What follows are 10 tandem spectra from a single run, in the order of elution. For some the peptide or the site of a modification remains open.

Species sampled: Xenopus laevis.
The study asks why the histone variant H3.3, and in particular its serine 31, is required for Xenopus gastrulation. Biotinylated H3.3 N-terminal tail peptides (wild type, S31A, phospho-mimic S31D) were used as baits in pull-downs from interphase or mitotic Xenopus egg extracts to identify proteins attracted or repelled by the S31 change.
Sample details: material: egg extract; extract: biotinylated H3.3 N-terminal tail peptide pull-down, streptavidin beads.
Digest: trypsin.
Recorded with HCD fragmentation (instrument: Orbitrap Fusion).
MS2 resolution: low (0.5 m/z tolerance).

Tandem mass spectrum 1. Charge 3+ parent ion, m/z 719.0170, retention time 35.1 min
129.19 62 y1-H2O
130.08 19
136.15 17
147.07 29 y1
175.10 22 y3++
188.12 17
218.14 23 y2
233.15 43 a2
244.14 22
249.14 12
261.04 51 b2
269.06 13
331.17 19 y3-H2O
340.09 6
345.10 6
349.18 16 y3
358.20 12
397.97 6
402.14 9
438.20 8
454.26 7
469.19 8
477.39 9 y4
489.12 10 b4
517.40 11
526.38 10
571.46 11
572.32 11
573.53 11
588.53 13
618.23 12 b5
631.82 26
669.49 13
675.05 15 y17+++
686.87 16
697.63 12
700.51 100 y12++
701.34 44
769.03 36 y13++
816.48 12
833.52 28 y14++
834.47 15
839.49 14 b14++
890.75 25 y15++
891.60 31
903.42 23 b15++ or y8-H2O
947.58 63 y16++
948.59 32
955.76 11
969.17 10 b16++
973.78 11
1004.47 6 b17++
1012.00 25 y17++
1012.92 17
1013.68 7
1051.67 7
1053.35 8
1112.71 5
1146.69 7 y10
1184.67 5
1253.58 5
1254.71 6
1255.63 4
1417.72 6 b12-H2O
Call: MELDEHPRPQTTLEQMAK via the M+1 peak [confident]
PTMs: none | Share of listed intensity explained: 56% | Backbone bonds with an ion: 11 of 17 | Taxon: Xenopus laevis

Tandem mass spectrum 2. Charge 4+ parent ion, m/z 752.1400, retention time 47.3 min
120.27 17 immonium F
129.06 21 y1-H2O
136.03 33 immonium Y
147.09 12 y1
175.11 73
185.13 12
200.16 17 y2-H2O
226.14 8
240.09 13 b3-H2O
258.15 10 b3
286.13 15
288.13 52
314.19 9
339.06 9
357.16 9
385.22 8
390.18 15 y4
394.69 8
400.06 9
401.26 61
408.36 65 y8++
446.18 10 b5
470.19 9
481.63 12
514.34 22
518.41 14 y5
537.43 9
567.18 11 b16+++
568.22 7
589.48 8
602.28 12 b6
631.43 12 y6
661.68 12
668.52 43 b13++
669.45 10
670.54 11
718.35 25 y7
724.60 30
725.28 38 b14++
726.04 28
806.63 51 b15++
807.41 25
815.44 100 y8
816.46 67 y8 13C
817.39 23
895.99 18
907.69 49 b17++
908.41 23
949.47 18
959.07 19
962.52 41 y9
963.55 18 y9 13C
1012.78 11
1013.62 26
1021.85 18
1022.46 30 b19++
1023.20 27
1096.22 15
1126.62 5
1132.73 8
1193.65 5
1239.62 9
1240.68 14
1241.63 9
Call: ASVSTRKPQGPPEIYSDTQFPSLQATAK via the M+1 peak [likely] / ASVSTRKPQ(+0.98)GPPEIYSDTQFPSLQATAK [unlikely]
The extra dalton could be deamidation or an isotope peak.

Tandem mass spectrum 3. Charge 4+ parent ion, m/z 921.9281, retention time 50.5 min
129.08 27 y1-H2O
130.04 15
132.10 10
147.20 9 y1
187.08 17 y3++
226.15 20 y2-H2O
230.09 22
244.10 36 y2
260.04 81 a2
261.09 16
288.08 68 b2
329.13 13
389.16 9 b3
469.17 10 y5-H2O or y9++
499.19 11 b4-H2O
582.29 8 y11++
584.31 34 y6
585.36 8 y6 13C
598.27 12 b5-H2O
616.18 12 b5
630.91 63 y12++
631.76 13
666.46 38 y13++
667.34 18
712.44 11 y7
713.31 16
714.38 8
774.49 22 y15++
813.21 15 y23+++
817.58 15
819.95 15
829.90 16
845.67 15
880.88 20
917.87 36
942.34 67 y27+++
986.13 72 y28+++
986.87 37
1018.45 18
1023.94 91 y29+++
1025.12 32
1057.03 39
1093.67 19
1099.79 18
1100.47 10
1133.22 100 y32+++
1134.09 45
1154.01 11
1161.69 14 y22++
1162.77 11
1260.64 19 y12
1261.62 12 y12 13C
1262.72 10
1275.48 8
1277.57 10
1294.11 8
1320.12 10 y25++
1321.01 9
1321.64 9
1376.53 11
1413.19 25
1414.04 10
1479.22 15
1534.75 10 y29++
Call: TWTQVLMGQSDDKADVDMDTDAPQVSHKPGGEPK via the M+1 peak [likely] / TWTQVLMGQ(+0.98)SDDKADVDMDTDAPQVSHKPGGEPK [unlikely]
Taxon: Xenopus laevis

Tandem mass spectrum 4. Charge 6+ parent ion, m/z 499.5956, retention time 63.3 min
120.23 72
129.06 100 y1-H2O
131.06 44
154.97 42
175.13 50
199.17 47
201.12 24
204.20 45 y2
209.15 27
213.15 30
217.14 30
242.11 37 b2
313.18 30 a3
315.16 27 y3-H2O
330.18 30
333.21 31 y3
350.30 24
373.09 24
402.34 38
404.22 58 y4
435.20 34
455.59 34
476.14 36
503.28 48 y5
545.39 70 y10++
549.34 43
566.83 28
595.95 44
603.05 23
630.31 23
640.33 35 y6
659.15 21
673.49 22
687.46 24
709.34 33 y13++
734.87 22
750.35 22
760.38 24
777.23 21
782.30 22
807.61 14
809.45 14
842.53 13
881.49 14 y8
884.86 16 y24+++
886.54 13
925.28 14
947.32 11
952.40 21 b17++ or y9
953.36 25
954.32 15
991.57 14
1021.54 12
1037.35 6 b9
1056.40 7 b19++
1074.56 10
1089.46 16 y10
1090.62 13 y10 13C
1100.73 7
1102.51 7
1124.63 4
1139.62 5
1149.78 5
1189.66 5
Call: LQVEHTVTEEIT(-18.01)DVDLVHAQIHVAEGK [unlikely] / LQVEHTVTEEITD(-18.01)VDLVHAQIHVAEGK [unlikely] / LQVEHTVT(-18.01)EEITDVDLVHAQIHVAEGK [unlikely] / LQVEHTVTEE(-18.01)ITDVDLVHAQIHVAEGK [unlikely]
Localization is not certain.

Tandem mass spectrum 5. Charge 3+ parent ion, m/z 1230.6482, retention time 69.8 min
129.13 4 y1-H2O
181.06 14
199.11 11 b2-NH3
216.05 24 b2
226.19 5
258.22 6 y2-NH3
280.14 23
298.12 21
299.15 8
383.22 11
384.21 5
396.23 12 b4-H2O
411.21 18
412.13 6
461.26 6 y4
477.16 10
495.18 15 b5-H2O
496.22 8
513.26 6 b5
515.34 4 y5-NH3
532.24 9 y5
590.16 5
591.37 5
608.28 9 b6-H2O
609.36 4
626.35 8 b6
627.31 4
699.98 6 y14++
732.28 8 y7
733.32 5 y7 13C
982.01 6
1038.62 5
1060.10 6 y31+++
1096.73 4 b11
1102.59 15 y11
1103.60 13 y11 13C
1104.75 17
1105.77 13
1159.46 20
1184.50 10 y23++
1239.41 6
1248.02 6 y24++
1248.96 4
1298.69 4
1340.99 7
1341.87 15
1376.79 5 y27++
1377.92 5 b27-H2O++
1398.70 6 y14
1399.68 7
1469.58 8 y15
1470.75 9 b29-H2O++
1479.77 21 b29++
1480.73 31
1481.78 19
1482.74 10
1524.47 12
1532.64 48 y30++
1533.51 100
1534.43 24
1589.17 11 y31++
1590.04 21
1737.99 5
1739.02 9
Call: SQPTVLPSQASVQPN(+0.98)RPFAVDAPQAPSSVSIASVQK [unlikely] / SQPTVLPSQASVQPNRPFAVDAPQ(+0.98)APSSVSIASVQK [unlikely] / SQPTVLPSQASVQPNRPFAVDAPQAPSSVSIASVQK via the M+1 peak [unlikely] / SQPTVLPSQASVQ(+0.98)PNRPFAVDAPQAPSSVSIASVQK [unlikely]

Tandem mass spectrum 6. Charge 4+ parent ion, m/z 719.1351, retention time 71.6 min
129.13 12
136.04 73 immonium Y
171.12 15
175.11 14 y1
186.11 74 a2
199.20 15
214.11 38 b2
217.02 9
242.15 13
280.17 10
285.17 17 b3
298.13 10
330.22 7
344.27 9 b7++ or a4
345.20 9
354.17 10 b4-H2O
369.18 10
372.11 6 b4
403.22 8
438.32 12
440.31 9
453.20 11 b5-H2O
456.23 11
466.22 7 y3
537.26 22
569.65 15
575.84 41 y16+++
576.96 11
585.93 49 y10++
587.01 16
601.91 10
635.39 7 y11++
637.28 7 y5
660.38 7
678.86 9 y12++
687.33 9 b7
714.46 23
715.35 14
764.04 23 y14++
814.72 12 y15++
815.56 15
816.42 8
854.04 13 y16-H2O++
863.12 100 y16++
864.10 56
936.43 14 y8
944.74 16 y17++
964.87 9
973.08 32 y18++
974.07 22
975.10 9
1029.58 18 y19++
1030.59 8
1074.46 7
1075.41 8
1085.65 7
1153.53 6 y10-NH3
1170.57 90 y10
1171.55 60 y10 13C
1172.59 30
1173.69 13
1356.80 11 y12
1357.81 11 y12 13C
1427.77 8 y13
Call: NVASVCLQIGYPTVASVPHSVINGYKR via the M+1 peak [confident]
PTMs: none | Share of listed intensity explained: 63% | Backbone bonds with an ion: 18 of 26

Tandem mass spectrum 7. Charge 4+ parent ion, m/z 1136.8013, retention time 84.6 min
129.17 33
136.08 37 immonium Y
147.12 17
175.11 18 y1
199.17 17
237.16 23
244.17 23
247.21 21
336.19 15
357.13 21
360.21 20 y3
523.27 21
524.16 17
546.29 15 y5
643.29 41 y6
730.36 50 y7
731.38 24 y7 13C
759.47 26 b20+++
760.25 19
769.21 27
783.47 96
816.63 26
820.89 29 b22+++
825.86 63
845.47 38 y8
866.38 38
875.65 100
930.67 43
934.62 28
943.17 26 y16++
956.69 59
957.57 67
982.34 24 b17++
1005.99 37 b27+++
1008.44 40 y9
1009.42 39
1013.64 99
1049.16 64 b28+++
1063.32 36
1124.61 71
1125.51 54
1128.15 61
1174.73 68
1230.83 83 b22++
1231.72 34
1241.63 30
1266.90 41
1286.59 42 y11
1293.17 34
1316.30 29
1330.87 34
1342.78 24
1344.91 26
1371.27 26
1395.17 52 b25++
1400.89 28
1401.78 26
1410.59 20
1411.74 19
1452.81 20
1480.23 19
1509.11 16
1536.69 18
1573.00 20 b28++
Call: KHEAFESDLAAHQDRVEQIAAIAQELNELDYYDSPSVNAR via the M+1 peak [likely] / KHEAFESDLAAHQDRVEQ(+0.98)IAAIAQELNELDYYDSPSVNAR [unlikely]
The extra dalton could be deamidation or an isotope peak.

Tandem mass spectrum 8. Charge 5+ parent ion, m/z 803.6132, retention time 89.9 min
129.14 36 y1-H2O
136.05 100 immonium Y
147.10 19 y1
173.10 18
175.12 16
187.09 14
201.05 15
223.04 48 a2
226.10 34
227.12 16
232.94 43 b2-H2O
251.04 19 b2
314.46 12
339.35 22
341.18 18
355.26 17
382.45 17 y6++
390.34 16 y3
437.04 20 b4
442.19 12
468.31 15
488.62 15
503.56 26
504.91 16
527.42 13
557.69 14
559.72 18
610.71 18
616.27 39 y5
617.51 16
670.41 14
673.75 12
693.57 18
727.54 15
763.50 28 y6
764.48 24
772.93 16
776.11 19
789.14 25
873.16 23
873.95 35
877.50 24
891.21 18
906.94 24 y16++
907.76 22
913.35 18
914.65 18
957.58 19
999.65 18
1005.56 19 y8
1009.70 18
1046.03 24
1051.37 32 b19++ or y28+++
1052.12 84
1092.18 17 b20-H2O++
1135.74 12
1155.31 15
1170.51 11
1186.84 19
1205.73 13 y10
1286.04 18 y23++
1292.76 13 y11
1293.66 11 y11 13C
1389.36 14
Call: YSADSPQLPQDLKGETFSHVFGTNTSSLELFLLSRK via the M+1 peak [probable]
PTMs: none | Share of listed intensity explained: 38% | Backbone bonds with an ion: 11 of 35

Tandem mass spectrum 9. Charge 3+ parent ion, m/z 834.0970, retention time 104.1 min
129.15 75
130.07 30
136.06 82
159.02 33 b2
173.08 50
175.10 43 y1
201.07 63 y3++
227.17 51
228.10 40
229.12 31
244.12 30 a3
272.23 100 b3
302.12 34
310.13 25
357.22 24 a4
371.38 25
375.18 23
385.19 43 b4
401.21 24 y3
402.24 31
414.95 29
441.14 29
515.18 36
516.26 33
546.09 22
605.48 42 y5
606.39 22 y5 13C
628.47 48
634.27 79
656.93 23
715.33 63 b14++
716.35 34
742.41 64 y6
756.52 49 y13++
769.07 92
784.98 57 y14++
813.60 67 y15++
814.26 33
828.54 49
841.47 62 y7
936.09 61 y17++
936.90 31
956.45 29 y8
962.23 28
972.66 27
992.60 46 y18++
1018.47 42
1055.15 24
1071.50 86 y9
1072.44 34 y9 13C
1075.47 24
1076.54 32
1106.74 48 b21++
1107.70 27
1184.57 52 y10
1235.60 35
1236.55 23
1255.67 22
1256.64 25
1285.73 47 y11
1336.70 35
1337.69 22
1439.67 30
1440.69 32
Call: TGILMLNMGGPETLDDVHGFLLR via the M+1 peak [confident]
PTMs: none | Share of listed intensity explained: 45% | Backbone bonds with an ion: 18 of 22

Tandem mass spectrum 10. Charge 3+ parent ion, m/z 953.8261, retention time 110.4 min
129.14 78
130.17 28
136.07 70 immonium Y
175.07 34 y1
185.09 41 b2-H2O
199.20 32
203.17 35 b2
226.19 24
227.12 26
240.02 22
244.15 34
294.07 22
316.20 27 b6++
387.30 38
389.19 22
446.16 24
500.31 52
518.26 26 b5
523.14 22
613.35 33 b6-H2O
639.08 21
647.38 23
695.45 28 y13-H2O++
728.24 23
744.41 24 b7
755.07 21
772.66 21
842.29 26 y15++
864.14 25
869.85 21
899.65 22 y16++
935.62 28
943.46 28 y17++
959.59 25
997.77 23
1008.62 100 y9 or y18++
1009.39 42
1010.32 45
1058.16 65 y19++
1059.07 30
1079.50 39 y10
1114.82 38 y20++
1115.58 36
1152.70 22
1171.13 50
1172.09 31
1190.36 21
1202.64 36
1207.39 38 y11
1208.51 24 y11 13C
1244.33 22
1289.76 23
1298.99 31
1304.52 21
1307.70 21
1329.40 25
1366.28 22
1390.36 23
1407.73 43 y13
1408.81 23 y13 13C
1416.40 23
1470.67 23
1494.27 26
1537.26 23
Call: TTSDLLLVMSNLYSLQAGSLTMSEKR via the M+1 peak [probable]
PTMs: none | Share of listed intensity explained: 38% | Backbone bonds with an ion: 11 of 25